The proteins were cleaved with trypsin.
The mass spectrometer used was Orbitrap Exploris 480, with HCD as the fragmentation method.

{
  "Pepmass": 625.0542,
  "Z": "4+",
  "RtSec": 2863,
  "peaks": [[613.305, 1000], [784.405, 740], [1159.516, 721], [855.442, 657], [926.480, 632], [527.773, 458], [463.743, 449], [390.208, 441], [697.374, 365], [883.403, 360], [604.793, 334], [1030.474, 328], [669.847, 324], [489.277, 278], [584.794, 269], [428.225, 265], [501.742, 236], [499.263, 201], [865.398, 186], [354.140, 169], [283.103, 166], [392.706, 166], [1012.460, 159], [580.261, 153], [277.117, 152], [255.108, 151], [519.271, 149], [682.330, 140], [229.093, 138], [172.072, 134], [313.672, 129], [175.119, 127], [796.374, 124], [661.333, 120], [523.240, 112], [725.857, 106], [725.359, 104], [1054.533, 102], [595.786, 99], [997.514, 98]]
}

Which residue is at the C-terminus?
Arginine, i.e. R.

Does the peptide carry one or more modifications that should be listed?
No, none.

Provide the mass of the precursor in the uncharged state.
2496.188 Da, which is the difference m/z − 1.00728 multiplied by 4.

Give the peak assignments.
613.305  y_13++
784.405  y_7
1159.516  b_12
855.442  y_8
926.480  y_9
527.773  y_11++
463.743  y_9++
390.208  y_3
697.374  y_6
883.403  b_10
604.793  y_13-NH3++
1030.474  b_11
669.847  y_14++
489.277  y_4
584.794  y_12++
428.225  y_8++
499.263  y_10++
865.398  b_10-H2O
392.706  y_7++
1012.460  b_11-H2O
580.261  b_12++
277.117  int FE
519.271  b_6
682.330  b_7
229.093  int GNG
172.072  int GN
313.672  y_5++
175.119  y_1
796.374  b_9
661.333  y_14-NH3++
725.857  y_15-NH3++
725.359  y_15-H2O++
1054.533  y_11
997.514  y_10

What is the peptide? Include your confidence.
{"GGPGLHYGGSFELGNGAAASAHVSQR": 0.99}